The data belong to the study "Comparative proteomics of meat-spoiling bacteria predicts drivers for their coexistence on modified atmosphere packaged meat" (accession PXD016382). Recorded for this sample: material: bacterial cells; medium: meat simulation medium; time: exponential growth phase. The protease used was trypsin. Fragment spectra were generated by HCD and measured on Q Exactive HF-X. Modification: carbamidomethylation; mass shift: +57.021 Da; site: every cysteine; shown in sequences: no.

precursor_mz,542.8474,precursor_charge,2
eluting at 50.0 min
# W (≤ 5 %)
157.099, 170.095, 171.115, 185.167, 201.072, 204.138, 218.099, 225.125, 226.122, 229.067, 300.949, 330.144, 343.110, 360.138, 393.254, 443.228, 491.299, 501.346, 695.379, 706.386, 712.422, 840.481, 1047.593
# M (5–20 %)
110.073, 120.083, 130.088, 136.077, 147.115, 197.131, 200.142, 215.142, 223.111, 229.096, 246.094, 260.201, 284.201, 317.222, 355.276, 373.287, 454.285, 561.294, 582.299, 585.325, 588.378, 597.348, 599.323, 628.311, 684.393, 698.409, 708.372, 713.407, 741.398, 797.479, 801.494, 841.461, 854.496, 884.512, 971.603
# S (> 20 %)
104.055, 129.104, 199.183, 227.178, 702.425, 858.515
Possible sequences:
* LLGVNSQLLK | 99%
Modified residues: none
Molecular formula: C49H89N13O14
Theoretical neutral mass: 1083.6652 Da
Matched intensity: 56%
Backbone bonds with an ion: 9 of 9
Stretches of unproven order: none
Fragment matches:
129.104 y1-H2O
130.088 y1-NH3
147.115 y1
157.099 internal-GV
171.115 internal-LG
199.183 a2
227.178 b2
260.201 y2
284.201 b3
330.144 internal-NSQ
355.276 y3-H2O
373.287 y3
443.228 internal-NSQL
501.346 y4
588.378 y5
695.379 b7-NH3
702.425 y6
801.494 y7
858.515 y8
971.603 y9
Probably mixed in: MNNMSYSVLMHGLK/3 at m/z 542.27, with b2 246.094, y3 317.222, b3 360.138, y4 454.285, y5 585.325, y6 698.409, y7 797.479, y8 884.512